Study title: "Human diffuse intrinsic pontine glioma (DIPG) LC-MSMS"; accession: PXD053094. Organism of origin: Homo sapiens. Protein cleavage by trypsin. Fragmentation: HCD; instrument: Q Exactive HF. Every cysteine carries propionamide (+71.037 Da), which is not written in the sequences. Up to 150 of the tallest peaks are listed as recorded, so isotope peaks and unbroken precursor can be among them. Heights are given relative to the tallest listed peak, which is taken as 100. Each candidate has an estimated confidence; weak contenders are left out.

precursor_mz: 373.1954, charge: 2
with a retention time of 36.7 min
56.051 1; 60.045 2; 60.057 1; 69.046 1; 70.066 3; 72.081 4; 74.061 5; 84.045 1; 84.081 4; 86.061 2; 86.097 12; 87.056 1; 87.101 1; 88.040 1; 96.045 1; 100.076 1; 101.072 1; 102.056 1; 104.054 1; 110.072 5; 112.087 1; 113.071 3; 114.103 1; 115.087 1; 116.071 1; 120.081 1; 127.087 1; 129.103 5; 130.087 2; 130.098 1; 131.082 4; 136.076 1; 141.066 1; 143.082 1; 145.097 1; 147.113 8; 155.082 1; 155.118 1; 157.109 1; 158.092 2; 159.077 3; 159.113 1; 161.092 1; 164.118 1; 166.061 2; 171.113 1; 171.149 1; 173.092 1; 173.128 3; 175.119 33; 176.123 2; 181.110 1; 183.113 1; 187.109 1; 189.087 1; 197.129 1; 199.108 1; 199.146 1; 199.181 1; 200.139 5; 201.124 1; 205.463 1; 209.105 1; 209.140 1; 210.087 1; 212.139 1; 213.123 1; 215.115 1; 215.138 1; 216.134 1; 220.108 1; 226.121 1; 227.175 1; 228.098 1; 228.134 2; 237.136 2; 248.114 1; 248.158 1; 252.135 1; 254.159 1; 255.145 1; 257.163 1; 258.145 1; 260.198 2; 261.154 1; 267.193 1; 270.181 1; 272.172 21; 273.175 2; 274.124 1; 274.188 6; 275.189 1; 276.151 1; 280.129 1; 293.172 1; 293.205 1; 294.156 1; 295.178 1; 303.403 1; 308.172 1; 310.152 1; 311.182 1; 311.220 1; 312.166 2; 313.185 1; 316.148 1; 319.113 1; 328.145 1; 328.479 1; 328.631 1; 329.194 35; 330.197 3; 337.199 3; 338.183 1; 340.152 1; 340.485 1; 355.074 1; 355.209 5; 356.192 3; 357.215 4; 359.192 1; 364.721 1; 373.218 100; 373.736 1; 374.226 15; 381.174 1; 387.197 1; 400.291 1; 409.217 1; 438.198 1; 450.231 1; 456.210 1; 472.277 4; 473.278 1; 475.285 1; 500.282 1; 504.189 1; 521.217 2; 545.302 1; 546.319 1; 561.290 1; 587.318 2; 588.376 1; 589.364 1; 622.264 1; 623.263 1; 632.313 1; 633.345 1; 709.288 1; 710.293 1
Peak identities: y1 = 175.119; y2 = 272.172; y3 = 387.197; y4 = 500.282; y5 = 587.318; b2 = 159.077; b4 = 359.192; y1-H2O = 157.109; y1-NH3 = 158.092; y2-H2O = 254.159; y2-NH3 = 255.145; b2-H2O = 141.066; b3-H2O = 228.098; b5-H2O = 456.210; a2 = 131.082; internal SLD = 316.148; imm S = 60.045; imm P = 70.066; imm T = 74.061; imm L/I = 86.097; imm D = 88.040; imm R-NH3 = 112.087; imm L/I isotope = 87.101; y1 isotope = 176.123; y2 isotope = 273.175
Call: GTSLDPR
Confidence: high
Chemical formula: C30H52N10O12
Calculated mass: 744.3766 Da
Matched intensity: 25%
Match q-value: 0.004
Observed mass: 744.376 Da